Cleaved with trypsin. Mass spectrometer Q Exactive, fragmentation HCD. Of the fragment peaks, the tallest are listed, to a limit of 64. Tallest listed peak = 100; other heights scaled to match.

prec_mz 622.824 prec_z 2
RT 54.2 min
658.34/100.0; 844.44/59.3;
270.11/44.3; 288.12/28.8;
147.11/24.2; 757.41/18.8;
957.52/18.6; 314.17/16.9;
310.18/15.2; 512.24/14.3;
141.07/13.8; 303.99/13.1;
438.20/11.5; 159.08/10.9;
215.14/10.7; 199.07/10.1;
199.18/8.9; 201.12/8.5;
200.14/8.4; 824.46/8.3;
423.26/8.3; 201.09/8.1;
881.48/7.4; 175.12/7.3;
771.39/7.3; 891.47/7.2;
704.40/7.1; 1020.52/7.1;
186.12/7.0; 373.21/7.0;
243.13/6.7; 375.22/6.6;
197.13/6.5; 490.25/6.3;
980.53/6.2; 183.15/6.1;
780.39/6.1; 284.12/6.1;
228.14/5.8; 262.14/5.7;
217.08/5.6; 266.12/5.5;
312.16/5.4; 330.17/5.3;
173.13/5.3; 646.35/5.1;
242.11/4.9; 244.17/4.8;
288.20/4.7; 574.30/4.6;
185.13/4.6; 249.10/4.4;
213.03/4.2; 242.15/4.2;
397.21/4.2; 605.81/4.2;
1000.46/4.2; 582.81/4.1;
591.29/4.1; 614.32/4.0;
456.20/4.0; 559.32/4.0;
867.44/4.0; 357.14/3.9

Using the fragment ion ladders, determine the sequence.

With m/z 622.824 and charge 2+, the precursor has a neutral mass of 1243.633 Da.

y series, reading in from the C-terminus, initial value water plus a proton (19.018):
y1 147.11: +128.09 = K
y2 262.14: +115.03 = D
y3 375.22: +113.08 = L/I
y4 490.25: +115.03 = D
y6 658.34: +168.09 = possibly A + P (order not shown)
y7 757.41: +99.07 = V
y8 844.44: +87.03 = S
y9 957.52: +113.08 = L/I
The gap from the last y ion to the whole peptide (MH+) is 287.12, which corresponds to possibly T + W (order not shown)

b series from the N-terminal end, starting value H+ (1.007):
b2 159.08: +158.07 = possibly A + S, or G + T (order not shown)
b3 288.12: +129.04 = E

So far the sequence reads [158.07 Da]ELSV[168.09 Da]DLDK, with masses in place of the unread parts. Mass does not tell L from I, so L stands for either.

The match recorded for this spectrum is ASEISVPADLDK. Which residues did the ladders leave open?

AS weighs 158.069, for the gap of 158.07.
PA weighs 168.090, for the gap of 168.09.
The peptide's calculated mass is 1243.630 Da.

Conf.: 99%
Fragment annotation: 658.34 is y6; 844.44 is y8; 270.11 is b3-H2O; 288.12 is b3; 147.11 is y1; 757.41 is y7; 957.52 is y9; 512.24 is int(PADLD); 141.07 is b2-H2O; 159.08 is b2; 215.14 is int(EI-CO); 199.07 is int(SE-H2O); 201.12 is int(IS); 243.13 is int(EI); 375.22 is y3; 197.13 is int(VP); 490.25 is y4; 284.12 is int(PAD); 262.14 is y2; 217.08 is int(SE); 312.16 is int(SEI-H2O); 330.17 is int(SEI); 173.13 is int(IS-CO); 397.21 is int(PADL)